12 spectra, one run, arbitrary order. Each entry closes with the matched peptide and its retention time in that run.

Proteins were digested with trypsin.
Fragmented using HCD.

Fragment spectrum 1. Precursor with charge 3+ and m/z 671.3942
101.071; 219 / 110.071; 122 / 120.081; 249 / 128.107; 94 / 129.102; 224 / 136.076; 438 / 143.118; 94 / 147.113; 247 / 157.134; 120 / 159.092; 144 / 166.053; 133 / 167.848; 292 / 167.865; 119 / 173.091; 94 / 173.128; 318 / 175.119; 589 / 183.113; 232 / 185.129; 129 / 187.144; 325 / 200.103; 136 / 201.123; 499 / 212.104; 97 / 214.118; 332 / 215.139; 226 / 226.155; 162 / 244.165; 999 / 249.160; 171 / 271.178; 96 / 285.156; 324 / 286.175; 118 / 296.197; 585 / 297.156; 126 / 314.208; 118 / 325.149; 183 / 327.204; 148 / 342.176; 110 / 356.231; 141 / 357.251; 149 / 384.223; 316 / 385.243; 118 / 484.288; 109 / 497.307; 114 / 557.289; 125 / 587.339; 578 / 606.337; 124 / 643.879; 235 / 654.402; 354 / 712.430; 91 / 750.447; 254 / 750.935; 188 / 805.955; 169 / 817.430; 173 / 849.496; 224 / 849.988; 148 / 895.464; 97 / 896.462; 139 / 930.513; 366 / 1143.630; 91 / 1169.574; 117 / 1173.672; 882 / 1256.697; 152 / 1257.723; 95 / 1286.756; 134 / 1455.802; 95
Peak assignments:
147.113	y1 +K
244.165	y2 +P
357.251	y3 +L
712.430	y6 +QNL
849.496	y7 +H
1173.672	y10 +PNI
587.339	y10^2
1286.756	y11 +L
643.879	y11^2
750.447	y14^2 +GGV
849.988	y16^2 +AQ
201.123	b2 +VT
314.208	b3 +I
385.243	b4 +A
129.102	y1-H2O
226.155	y2-H2O
805.955	y15-NH3^2
183.113	b2-H2O
296.197	b3-H2O
173.128	a2
157.134	int(IA-CO)
185.129	int(IA)
187.144	int(TI-CO)
200.103	int(AQ)
212.104	int(PN)
214.118	int(GGV)
215.139	int(TI)
286.175	int(TIA)
327.204	int(GGVL)
342.176	int(QGGV)
101.071	immonium Q
110.071	immonium H
Top hit: VTIAQGGVLPNIHQNLLPK
How sure: 0.99
Runners-up: nothing close
Eluted at 94.1 min

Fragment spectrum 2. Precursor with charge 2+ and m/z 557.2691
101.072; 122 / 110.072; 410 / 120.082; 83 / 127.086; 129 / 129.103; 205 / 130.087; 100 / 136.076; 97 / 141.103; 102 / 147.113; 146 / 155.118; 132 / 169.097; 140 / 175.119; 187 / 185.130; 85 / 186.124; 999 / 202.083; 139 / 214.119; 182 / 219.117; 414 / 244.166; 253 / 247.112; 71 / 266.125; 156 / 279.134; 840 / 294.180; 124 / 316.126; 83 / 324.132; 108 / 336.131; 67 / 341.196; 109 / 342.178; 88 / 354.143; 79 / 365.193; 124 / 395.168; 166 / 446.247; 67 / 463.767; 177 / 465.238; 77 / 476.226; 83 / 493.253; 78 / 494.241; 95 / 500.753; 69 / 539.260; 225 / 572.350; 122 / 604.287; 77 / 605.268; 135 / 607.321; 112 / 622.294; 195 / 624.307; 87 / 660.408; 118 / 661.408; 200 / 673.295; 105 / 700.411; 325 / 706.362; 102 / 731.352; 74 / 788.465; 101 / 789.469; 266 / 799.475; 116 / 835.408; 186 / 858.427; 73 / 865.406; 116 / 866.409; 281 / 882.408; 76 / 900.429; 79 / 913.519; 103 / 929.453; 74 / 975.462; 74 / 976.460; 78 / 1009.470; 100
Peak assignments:
279.134	y2 +PY
673.295	y5 +HQE
900.429	y7 +QV
214.119	b2 +NV
342.178	b3 +Q
706.362	b6 +VHQ
835.408	b7 +E
882.408	y7-H2O
186.124	a2
365.193	int(QVH)
395.168	int(HQE)
493.253	int(QVHQ)
494.241	int(VHQE)
101.072	immonium Q
110.072	immonium H
136.076	immonium Y
Top hit: NVQVHQEPY
How sure: 0.95
Runners-up: nothing close
Eluted at 43.8 min

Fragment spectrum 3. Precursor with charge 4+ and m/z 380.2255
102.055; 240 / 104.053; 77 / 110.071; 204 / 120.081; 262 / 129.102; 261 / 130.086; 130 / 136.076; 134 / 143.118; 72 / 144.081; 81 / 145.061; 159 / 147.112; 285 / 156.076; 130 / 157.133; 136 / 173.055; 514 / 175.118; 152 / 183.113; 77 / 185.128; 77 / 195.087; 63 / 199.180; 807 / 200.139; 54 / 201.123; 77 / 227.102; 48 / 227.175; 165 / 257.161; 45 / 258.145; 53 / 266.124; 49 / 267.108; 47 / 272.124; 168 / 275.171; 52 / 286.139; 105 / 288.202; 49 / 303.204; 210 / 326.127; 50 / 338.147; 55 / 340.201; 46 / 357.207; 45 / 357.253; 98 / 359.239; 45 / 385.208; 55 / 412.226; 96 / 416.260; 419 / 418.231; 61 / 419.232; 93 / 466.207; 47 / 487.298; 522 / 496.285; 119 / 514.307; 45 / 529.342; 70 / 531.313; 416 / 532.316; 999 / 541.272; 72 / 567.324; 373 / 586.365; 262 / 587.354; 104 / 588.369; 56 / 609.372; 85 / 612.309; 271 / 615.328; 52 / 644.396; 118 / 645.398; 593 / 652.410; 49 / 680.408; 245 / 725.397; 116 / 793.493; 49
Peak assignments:
147.112	y1 +K
275.171	y2 +Q
412.226	y3 +H
541.272	y4 +E
612.309	y5 +A
725.397	y6 +L
185.128	b2 +IA
680.408	b6
793.493	b7 +I
129.102	y1-H2O
130.086	y1-NH3
257.161	y2-H2O
258.145	y2-NH3
157.133	a2
652.410	a6
102.055	immonium E
110.071	immonium H
Top hit: IALRPEILAEHQK
How sure: 0.99
Runners-up: nothing close
Eluted at 60.8 min

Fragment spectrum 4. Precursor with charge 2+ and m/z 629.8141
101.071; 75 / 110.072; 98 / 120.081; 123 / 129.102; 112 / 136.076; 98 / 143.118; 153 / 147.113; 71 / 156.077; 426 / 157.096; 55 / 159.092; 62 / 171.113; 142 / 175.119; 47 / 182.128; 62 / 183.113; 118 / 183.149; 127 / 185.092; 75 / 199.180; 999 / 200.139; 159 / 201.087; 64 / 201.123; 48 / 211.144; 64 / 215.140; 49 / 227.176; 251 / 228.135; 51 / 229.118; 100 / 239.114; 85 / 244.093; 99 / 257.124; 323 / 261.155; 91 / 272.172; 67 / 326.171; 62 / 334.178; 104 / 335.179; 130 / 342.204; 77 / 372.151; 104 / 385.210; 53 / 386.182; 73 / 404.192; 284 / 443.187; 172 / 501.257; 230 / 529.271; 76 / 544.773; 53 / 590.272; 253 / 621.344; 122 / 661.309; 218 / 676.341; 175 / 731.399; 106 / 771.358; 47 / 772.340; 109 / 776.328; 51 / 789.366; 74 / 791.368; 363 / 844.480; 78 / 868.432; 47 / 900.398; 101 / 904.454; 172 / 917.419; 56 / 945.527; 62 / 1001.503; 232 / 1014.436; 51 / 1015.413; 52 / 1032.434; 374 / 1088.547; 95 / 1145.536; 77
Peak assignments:
156.077	y1 +H
257.124	y2 +T
404.192	y3 +F
590.272	y4 +W
661.309	y5 +A
789.366	y6 +Q
917.419	y7 +Q
1145.536	y9 +ID
227.176	b2 +II
342.204	b3 +D
239.114	y2-H2O
386.182	y3-H2O
771.358	y6-H2O
772.340	y6-NH3
900.398	y7-NH3
1014.436	y8-H2O
199.180	a2
201.123	int(ID-CO)
229.118	int(ID)
244.093	int(DQ)
372.151	int(DQQ)
443.187	int(DQQA)
101.071	immonium Q
110.072	immonium H
120.081	immonium F
159.092	immonium W
Top hit: IIDQQAWFTH
How sure: 0.99
Runners-up: nothing close
Eluted at 89.6 min

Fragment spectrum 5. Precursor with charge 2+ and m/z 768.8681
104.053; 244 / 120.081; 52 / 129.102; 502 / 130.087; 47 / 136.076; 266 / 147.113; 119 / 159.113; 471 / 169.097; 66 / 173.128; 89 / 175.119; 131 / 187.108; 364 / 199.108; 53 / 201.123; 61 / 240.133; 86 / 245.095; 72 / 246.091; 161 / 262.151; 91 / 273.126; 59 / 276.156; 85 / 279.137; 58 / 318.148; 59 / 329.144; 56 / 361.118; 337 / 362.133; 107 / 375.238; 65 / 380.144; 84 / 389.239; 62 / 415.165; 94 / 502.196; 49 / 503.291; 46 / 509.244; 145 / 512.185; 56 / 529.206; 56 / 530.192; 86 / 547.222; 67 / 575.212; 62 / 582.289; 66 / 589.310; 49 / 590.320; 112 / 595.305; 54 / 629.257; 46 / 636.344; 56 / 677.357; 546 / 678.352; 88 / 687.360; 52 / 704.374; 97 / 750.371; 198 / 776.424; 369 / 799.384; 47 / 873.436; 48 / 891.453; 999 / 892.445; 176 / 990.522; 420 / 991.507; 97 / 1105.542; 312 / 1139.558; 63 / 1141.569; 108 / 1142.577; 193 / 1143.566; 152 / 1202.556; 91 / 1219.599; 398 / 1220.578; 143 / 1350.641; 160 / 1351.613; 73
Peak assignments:
175.119	y1 +R
262.151	y2 +S
375.238	y3 +L
503.291	y4 +Q
590.320	y5 +S
677.357	y6 +S
776.424	y7 +V
891.453	y8 +D
990.522	y9 +V
1105.542	y10 +D
1219.599	y11 +N
1350.641	y12 +M
187.108	b2 +SV
318.148	b3 +M
547.222	b5 +ND
873.436	y8-H2O
1202.556	y11-NH3
169.097	b2-H2O
415.165	b4-NH3
529.206	b5-H2O
530.192	b5-NH3
629.257	b6-NH3
159.113	a2
173.128	int(LS-CO)
201.123	int(LS)
246.091	int(MN)
329.144	int(NDV)
361.118	int(MND)
104.053	immonium M
Top hit: SVMNDVDVSSQLSR
How sure: 0.99
Runners-up: nothing close
Eluted at 78.1 min

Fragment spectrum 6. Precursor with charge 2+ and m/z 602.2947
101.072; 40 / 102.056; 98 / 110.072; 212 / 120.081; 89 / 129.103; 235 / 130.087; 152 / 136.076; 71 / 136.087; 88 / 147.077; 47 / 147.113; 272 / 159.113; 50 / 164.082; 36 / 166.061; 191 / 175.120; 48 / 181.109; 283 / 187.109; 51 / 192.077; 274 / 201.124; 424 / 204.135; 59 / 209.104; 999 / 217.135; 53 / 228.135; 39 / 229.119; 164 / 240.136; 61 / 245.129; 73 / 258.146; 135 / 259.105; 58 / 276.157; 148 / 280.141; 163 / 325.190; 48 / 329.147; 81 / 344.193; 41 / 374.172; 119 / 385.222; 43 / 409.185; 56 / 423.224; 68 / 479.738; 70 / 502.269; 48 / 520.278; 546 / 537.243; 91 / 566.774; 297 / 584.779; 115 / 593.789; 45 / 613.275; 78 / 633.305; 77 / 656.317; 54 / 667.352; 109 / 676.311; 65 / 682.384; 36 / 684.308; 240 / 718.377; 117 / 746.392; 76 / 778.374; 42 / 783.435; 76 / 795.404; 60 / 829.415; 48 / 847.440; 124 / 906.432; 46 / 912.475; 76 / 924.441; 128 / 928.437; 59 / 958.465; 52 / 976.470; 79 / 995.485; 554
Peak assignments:
147.113	y1 +K
276.157	y2 +E
423.224	y3 +F
520.278	y4 +P
667.352	y5 +F
795.404	y6 +Q
924.441	y7 +E
995.485	y8 +A
566.774	y9^2 +H
209.104	b2 +AH
280.141	b3 +A
409.185	b4 +E
537.243	b5 +Q
684.308	b6 +F
928.437	b8 +PF
129.103	y1-H2O
130.087	y1-NH3
258.146	y2-H2O
502.269	y4-H2O
778.374	y6-NH3
906.432	y7-H2O
181.109	a2
656.317	a6
593.789	p-NH3^2
217.135	int(FP-CO)
245.129	int(FP)
329.147	int(AEQ)
374.172	int(PFE)
101.072	immonium Q
102.056	immonium E
110.072	immonium H
120.081	immonium F
Top hit: AHAEQFPFEK
How sure: 0.99
Runners-up: nothing close
Eluted at 54.9 min

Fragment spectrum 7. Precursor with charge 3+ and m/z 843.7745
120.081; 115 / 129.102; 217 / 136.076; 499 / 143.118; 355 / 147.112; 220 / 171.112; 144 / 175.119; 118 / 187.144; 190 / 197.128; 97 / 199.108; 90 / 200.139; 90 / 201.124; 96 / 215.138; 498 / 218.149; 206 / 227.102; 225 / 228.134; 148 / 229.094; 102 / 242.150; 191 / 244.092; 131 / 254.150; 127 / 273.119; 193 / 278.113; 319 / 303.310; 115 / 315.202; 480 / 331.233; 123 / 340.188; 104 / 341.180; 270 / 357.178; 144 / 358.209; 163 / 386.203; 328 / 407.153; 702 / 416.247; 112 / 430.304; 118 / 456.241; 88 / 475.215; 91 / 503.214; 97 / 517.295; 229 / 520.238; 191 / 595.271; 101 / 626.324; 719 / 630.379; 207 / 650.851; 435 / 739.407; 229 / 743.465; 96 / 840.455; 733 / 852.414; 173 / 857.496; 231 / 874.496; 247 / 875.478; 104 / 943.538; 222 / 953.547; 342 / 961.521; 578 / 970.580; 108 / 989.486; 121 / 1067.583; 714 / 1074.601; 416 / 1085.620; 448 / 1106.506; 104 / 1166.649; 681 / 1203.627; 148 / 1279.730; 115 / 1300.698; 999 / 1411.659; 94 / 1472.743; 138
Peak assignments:
147.112	y1 +K
218.149	y2 +A
315.202	y3 +P
416.247	y4 +T
517.295	y5 +T
630.379	y6 +I
743.465	y7 +L
857.496	y8 +N
970.580	y9 +L
1085.620	y10 +D
171.112	b2 +GI
989.486	b9
129.102	y1-H2O
200.139	y2-H2O
201.124	y2-NH3
143.118	a2
341.180	int(DKP)
456.241	int(NLDL)
136.076	immonium Y
Top hit: GIYDKPSDLNNNLDLNLITTPAK
How sure: 0.99
Runners-up: nothing close
Eluted at 104.9 min

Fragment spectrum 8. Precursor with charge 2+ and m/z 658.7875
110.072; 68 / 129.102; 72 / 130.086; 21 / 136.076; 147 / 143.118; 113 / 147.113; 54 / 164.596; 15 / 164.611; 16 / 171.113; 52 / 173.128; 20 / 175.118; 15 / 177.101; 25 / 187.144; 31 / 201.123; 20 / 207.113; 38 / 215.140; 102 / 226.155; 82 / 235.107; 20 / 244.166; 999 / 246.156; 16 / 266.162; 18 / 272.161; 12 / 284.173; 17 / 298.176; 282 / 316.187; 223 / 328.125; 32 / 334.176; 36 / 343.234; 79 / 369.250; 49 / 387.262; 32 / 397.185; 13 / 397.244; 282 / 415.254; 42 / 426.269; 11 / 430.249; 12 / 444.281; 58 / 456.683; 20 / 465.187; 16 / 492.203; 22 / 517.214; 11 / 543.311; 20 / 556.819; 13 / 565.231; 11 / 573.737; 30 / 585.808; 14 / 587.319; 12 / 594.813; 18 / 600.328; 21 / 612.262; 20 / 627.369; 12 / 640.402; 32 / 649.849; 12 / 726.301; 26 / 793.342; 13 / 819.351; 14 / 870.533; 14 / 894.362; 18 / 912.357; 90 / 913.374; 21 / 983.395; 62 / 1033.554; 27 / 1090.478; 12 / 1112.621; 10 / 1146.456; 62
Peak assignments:
328.125	y3 +HGD
465.187	y4 +H
612.262	y5 +F
726.301	y6 +N
912.357	y8 +GE
456.683	y8^2
983.395	y9 +A
492.203	y9^2
1146.456	y10 +Y
573.737	y10^2
171.113	b2 +AV
334.176	b3 +Y
894.362	y8-H2O
565.231	y10-NH3^2
143.118	a2
110.072	immonium H
136.076	immonium Y
Top hit: AVYAGENFHHGD
How sure: 0.99
Runners-up: nothing close
Eluted at 41.0 min

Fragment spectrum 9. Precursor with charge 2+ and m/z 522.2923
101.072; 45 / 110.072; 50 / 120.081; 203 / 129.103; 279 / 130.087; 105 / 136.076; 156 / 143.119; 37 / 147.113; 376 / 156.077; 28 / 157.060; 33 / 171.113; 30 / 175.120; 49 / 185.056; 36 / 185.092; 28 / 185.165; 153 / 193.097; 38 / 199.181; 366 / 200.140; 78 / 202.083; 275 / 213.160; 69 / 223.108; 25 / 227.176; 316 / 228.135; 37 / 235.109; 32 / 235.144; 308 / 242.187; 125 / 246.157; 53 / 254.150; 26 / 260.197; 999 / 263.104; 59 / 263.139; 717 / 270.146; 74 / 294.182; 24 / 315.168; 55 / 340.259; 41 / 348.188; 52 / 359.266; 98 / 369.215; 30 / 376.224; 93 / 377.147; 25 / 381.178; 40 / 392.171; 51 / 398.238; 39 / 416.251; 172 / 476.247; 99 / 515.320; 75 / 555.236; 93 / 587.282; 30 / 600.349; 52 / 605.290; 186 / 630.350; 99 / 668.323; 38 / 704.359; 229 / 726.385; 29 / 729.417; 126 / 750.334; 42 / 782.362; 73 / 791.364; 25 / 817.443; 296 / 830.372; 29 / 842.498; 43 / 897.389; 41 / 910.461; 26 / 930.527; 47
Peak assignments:
147.113	y1 +K
416.251	y4 +PTA
515.320	y5 +V
630.350	y6 +D
729.417	y7 +V
842.498	y8 +I
202.083	b2 +SN
315.168	b3 +I
129.103	y1-H2O
130.087	y1-NH3
200.140	y2-H2O
398.238	y4-H2O
185.056	b2-NH3
Top hit: SNIVDVPTAK
How sure: 0.99
Runners-up: nothing close
Eluted at 59.1 min

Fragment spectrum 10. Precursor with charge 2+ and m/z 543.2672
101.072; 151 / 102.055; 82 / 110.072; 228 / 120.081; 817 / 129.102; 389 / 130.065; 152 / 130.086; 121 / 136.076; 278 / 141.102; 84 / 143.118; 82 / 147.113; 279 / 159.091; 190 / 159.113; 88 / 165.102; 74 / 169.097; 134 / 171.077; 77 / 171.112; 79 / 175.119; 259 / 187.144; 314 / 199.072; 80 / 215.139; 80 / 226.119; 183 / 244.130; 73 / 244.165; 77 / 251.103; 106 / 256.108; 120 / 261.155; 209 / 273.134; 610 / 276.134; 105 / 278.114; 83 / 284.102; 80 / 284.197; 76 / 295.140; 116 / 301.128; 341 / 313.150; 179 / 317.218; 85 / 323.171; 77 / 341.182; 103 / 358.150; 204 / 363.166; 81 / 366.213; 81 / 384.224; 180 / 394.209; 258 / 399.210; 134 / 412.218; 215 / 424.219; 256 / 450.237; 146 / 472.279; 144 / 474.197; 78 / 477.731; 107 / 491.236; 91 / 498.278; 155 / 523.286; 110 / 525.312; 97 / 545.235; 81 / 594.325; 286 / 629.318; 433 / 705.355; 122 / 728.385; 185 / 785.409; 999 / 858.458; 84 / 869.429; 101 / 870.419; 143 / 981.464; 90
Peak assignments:
175.119	y1 +R
399.210	y3 +SH
498.278	y4 +V
629.318	y5 +M
728.385	y6 +V
785.409	y7 +G
301.128	b2 +NW
358.150	b3 +G
477.731	y8-NH3^2
284.102	b2-NH3
273.134	a2
110.072	immonium H
159.091	immonium W
Top hit: NWGVMVSHR
How sure: 0.99
Runners-up: nothing close
Eluted at 54.3 min

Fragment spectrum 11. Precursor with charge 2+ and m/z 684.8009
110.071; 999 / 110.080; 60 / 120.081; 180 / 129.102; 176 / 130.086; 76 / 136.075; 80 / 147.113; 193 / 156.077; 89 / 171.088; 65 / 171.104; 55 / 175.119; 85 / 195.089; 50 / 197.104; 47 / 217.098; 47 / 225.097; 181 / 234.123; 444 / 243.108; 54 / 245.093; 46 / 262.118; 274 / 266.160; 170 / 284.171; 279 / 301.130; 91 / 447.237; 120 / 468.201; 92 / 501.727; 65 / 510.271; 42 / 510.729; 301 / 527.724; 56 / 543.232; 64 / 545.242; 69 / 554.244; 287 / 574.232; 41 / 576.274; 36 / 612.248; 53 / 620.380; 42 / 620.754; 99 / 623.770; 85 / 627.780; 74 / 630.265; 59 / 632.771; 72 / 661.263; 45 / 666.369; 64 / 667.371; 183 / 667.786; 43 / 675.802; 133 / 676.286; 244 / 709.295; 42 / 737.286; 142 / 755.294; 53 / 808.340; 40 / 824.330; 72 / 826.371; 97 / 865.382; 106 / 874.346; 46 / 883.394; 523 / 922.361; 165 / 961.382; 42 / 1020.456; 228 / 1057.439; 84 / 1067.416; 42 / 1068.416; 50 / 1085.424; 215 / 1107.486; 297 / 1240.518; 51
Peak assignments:
147.113	y1 +K
284.171	y2 +H
447.237	y3 +Y
576.274	y4 +E
826.371	y6 +SY
883.394	y7 +G
1020.456	y8 +H
510.729	y8^2
1107.486	y9 +S
554.244	y9^2
627.780	y10^2 +F
262.118	b2 +NF
543.232	b5 +SHG
630.265	b6 +S
922.361	b8 +YE
1085.424	b9 +Y
129.102	y1-H2O
130.086	y1-NH3
266.160	y2-H2O
865.382	y7-H2O
501.727	y8-H2O^2
545.242	y9-H2O^2
245.093	b2-NH3
468.201	b4-H2O
612.248	b6-H2O
1067.416	b9-H2O
1068.416	b9-NH3
234.123	a2
1057.439	a9
675.802	p-H2O^2
676.286	p-NH3^2
195.089	int(HG)
197.104	int(SH-CO)
225.097	int(SH)
301.130	int(YH)
110.071	immonium H
120.081	immonium F
136.075	immonium Y
Top hit: NFSHGSYEYHK
How sure: 0.99
Runners-up: nothing close
Eluted at 41.9 min

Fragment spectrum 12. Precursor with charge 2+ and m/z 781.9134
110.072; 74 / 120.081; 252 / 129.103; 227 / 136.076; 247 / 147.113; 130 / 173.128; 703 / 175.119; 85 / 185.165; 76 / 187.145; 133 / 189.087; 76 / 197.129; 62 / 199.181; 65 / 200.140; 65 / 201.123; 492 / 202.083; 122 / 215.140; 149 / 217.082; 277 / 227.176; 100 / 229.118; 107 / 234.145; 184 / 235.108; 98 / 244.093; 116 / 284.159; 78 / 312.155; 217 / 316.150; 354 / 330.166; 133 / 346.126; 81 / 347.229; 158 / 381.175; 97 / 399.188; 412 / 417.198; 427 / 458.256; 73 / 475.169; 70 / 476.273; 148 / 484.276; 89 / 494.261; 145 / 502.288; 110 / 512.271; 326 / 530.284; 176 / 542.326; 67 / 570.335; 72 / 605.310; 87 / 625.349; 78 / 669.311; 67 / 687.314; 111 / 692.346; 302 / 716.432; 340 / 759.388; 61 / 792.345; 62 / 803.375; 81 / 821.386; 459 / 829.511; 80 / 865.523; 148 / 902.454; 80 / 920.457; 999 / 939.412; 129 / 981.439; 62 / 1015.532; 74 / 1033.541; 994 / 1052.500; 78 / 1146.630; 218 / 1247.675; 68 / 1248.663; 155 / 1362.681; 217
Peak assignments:
147.113	y1 +K
234.145	y2 +S
347.229	y3 +L
476.273	y4 +E
605.310	y5 +E
692.346	y6 +S
821.386	y7 +E
920.457	y8 +V
1033.541	y9 +I
1146.630	y10 +L
1247.675	y11 +T
201.123	b2 +SL
316.150	b3 +D
417.198	b4 +T
530.284	b5 +L
129.103	y1-H2O
458.256	y4-H2O
803.375	y7-H2O
902.454	y8-H2O
1015.532	y9-H2O
399.188	b4-H2O
512.271	b5-H2O
173.128	a2
502.288	a5
187.145	int(TL-CO)
189.087	int(DT-CO)
197.129	int(TL-H2O)
199.181	int(LI-CO)
215.140	int(TL)
217.082	int(DT)
227.176	int(LI)
229.118	int(LD)
312.155	int(LDT-H2O)
330.166	int(LDT)
346.126	int(ESE)
475.169	int(ESEE)
Top hit: SLDTLIVESEELSK
How sure: 0.99
Runners-up: nothing close
Eluted at 109.5 min